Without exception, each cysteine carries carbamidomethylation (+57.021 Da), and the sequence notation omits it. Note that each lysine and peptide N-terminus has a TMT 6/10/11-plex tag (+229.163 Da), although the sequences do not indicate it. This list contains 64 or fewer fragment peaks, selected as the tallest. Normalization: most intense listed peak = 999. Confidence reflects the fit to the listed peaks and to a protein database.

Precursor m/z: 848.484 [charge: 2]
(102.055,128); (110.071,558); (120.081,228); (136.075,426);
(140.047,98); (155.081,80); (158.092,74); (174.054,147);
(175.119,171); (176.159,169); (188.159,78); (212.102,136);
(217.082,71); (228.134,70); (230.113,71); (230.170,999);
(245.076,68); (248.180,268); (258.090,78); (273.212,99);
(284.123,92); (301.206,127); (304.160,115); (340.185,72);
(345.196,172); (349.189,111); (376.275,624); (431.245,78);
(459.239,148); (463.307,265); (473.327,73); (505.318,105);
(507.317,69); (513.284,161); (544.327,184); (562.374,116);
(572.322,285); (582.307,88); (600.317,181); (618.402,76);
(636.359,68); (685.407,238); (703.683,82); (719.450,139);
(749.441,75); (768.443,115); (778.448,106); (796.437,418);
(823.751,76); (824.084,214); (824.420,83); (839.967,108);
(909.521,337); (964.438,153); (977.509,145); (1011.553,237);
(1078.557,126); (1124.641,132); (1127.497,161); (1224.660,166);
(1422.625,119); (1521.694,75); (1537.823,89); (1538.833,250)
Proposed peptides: {"DNLLYETLEK": "secure"}
Elemental formula: C71[13C]8H128N14[15N]2O24
Explained intensity: 40%
Backbone bonds with an ion: 8 of 9
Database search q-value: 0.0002
Protein match: Peptidase S54 rhomboid domain-containing protein (NEMVEDRAFT_v1g228143, A7RJJ9)
Protein positions: 130-139
Organism: Nematostella vectensis
Precursor neutral mass: 1694.953 Da
Order not shown by the fragments: Y5-E6
Peak labels: immonium E at 102.055, immonium Y at 136.075, cleaved tag at 230.170, b1 at 345.196, y1 at 376.275, a2 at 431.245, b2 at 459.239, y2 at 505.318, a3 at 544.327, b3 at 572.322, y3 at 618.402, b4 at 685.407, y4 at 719.450, precursor-17^2 at 839.967, b6 at 977.509, y6 at 1011.553, b7 at 1078.557, y7 at 1124.641

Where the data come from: The sample was prepared from Nematostella vectensis. Conditions of this sample: material: decellularized mesoglea (extracellular matrix). Digestion enzyme: trypsin. What were the spectra measured on? Q Exactive.